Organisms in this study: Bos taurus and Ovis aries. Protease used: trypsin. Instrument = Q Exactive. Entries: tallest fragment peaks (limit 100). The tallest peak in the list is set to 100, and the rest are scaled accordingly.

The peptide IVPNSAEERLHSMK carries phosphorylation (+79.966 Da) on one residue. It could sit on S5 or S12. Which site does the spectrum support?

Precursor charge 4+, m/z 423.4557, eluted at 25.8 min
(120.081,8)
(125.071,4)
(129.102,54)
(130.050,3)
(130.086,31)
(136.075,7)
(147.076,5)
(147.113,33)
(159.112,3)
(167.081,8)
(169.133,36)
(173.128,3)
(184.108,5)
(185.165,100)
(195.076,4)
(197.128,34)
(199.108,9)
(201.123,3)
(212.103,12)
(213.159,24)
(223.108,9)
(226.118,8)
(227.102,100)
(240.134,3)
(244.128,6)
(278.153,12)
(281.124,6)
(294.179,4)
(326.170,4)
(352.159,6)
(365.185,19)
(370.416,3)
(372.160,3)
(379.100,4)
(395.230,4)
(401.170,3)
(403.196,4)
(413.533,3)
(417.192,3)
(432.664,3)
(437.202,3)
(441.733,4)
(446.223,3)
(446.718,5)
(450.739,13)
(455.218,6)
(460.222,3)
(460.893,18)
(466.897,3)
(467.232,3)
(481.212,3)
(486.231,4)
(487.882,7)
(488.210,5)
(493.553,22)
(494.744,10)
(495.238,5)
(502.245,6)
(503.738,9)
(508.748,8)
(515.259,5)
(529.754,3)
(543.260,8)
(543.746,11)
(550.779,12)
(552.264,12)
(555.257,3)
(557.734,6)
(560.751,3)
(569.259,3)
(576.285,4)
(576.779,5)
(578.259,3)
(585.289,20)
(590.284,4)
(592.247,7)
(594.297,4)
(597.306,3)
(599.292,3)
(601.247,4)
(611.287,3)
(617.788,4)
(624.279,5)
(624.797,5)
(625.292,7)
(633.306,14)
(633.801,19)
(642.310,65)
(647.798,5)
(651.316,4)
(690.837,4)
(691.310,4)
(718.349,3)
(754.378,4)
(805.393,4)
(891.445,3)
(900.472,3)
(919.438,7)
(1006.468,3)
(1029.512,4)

Assigned site S5: IVPNS(ph)AEERLHSMK. Supporting ion data: y3 at 365.185, y7^2 at 450.739 and y9^2 at 550.779. Fit: S5, not S12.

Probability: 0.99
Identified fragments: 129.102 y1-H2O, 130.086 y1-NH3, 147.113 y1, 185.165 a2, 213.159 b2, 278.153 y2, 365.185 y3, 370.416 y12^4, 379.100 internal PNS(ph), 441.733 y7-H2O^2, 450.739 y7^2, 486.231 internal AEER, 493.553 y12^3, 502.245 y4, 515.259 y8^2, 550.779 y9^2, 585.289 y10-H3PO4^2, 642.310 y11-H3PO4^2, 690.837 y12-H3PO4^2, 900.472 y7, 1029.512 y8